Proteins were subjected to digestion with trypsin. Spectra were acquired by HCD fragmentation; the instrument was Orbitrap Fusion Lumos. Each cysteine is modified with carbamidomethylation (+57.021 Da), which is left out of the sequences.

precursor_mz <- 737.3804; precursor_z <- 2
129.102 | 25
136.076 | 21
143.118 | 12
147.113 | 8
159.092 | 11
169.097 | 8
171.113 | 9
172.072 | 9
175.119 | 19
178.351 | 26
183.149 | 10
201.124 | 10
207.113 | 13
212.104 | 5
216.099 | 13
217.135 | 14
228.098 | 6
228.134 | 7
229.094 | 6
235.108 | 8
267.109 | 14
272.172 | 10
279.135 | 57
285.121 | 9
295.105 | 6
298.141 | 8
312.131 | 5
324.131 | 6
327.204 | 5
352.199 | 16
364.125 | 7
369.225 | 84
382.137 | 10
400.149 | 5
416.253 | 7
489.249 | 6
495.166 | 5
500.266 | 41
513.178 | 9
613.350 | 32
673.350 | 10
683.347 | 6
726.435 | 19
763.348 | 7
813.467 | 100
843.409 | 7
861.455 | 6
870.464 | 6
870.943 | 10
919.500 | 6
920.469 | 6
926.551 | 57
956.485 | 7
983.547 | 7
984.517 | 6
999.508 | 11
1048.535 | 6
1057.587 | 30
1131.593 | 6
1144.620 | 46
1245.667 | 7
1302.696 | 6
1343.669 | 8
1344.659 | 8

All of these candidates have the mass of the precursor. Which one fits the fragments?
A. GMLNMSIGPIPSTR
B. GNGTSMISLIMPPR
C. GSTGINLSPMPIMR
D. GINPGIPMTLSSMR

B
Matched b and y fragment ions: 1 for A, 14 for B, 1 for C and 2 for D.

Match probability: 0.99
Labelled peaks: {"y_1": 175.12, "y_2": 272.17, "y_3": 369.23, "y_4": 500.27, "y_5": 613.35, "y_6": 726.44, "y_7": 813.47, "y_8": 926.55, "y_9": 1057.59, "y_10": 1144.62, "y_11": 1245.67, "y_12": 1302.70, "b_2": 172.07, "b_3": 229.09, "y_3-NH3": 352.20, "b_4-H2O": 312.13, "b_5-NH3": 400.15, "b_9-H2O": 843.41, "b_10-H2O": 956.49, "internal-IS": 201.12}